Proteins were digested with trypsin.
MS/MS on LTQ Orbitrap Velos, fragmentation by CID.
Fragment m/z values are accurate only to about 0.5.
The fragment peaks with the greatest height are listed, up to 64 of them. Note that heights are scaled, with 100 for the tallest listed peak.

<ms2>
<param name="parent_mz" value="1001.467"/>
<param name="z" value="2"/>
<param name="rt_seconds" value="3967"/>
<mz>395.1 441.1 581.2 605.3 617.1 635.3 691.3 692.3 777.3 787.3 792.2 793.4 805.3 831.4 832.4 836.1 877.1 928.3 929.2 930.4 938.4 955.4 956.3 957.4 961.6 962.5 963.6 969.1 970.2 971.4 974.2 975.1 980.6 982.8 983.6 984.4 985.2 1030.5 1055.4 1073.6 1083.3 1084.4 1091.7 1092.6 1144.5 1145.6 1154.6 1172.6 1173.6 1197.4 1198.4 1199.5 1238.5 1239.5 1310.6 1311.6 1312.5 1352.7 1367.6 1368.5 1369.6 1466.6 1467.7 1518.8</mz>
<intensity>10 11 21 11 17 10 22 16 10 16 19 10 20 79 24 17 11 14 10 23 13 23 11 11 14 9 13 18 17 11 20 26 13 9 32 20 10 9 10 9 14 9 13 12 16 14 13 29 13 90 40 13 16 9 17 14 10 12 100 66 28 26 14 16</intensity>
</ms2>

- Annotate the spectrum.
  441.1 (y3), 617.1 (b6-H2O), 635.3 (b6), 691.3 (y5), 777.3 (a8), 787.3 (b8-H2O), 792.2 (y6), 793.4 (y6+i), 805.3 (b8), 955.4 (y7), 956.3 (y7+i), 1030.5 (b10-NH3), 1083.3 (y8), 1084.4 (y8+i), 1197.4 (y9), 1198.4 (y9+i), 1310.6 (y10), 1367.6 (y11), 1368.5 (y11+i), 1466.6 (y12), 1467.7 (y12+i)

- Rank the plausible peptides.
  GSIDYVGINQYTSYYMK [confident]

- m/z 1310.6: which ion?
  m/z 1310.6, ion y10, the last 10 residues (INQYTSYYMK), charge 1+.

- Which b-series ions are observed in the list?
  b6 and b8.

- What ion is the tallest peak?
  Ion y11 is the peak at m/z 1367.6: the last 11 residues (GINQYTSYYMK), charge 1+.

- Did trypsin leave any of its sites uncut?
  There are none.